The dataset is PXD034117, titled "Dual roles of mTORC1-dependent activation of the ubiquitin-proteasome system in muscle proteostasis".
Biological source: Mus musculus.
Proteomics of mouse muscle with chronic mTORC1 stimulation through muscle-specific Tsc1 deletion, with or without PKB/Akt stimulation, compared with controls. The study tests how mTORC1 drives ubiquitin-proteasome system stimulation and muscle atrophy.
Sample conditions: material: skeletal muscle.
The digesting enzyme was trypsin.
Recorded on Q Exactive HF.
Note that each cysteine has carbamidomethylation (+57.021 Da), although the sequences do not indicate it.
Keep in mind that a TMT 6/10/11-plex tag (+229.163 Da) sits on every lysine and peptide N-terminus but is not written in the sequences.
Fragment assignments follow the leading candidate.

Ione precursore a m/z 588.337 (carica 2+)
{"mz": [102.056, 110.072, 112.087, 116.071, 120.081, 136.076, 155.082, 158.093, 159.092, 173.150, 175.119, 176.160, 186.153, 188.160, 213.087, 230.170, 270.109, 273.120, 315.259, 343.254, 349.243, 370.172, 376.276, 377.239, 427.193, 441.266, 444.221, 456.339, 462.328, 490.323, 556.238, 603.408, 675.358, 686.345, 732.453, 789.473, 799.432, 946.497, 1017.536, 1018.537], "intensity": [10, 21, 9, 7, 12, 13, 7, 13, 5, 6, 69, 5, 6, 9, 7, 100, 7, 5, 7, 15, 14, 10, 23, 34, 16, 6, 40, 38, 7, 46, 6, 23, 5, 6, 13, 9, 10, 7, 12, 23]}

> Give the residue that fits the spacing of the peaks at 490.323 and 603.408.
Subtraction gives 113.085, which matches the residue mass of leucine or isoleucine (L/I) (113.084).

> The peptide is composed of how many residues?
Peptide length = 8 residues.

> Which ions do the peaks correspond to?
175.119  y1 +R
444.221  y4 +GPD
686.345  y6 +IE
799.432  y7 +L
377.239  b1 +F
490.323  b2 +L
603.408  b3 +I
732.453  b4 +E
789.473  b5 +G
158.093  y1-NH3
273.120  y2-NH3
370.172  y3-NH3
427.193  y4-NH3
556.238  y5-NH3
349.243  a1
462.328  a2
155.082  internal GP
213.087  internal PD
270.109  internal GPD
102.056  immonium E
112.087  immonium R-NH3
120.081  immonium F
230.170  whole tag

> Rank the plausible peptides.
FLIEGPDR [99%]

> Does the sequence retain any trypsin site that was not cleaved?
No missed sites.

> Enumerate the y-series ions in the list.
y1, y4, y6 and y7.

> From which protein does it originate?
Microtubule-associated serine/threonine-protein kinase 2 (Mast2, Q60592), residues 1596 to 1603.

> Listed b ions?
b1, b2, b3, b4 and b5.